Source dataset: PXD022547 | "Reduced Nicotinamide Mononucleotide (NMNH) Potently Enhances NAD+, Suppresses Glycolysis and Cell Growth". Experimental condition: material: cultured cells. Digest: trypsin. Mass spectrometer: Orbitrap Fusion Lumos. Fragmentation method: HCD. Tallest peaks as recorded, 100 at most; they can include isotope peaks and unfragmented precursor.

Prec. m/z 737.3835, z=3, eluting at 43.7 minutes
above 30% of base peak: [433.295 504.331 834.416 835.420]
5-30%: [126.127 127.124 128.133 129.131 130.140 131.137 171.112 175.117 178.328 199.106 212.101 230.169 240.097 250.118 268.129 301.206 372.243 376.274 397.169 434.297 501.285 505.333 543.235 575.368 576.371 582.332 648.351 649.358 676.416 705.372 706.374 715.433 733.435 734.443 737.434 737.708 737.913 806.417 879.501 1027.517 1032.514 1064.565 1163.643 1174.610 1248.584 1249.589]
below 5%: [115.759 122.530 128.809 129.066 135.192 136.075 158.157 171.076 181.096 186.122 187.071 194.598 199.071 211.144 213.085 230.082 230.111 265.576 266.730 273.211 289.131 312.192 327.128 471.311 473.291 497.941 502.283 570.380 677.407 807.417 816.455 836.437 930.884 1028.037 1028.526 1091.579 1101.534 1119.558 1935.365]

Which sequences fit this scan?
(+229.16)-AAEFGEPTSEQTGTAAGK(+229.16) [0.99]

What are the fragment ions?
376.274	y1
433.295	y2
504.331	y3
575.368	y4
676.416	y5
733.435	y6
1091.579	y9
301.206	b1
372.243	b2
501.285	b3
648.351	b4
705.372	b5
834.416	b6
1032.514	b8
1248.584	b10
1101.534	b9-H2O
273.211	a1
473.291	a3
806.417	a6
129.066	internal-AG
171.112	internal-PT-CO
181.096	internal-PT-H2O
187.071	internal-GE
199.106	internal-PT
212.101	internal-QT-H2O
230.111	internal-QT
543.235	internal-PTSEQ
230.169	whole tag
126.127	reporter
127.124	reporter
128.133	reporter
129.131	reporter
130.140	reporter
131.137	reporter
434.297	y2 M+1
505.333	y3 M+1
576.371	y4 M+1
649.358	b4 M+1
706.374	b5 M+1
734.443	y6 M+1
807.417	a6 M+1
835.420	b6 M+1
1249.589	b10 M+1

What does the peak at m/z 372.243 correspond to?
Ion b2 is the peak at m/z 372.243: the first 2 residues (AA), charge 1+.

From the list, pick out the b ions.
b1, b2, b3, b4, b5, b6, b8 and b10.

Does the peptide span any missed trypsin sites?
No missed sites.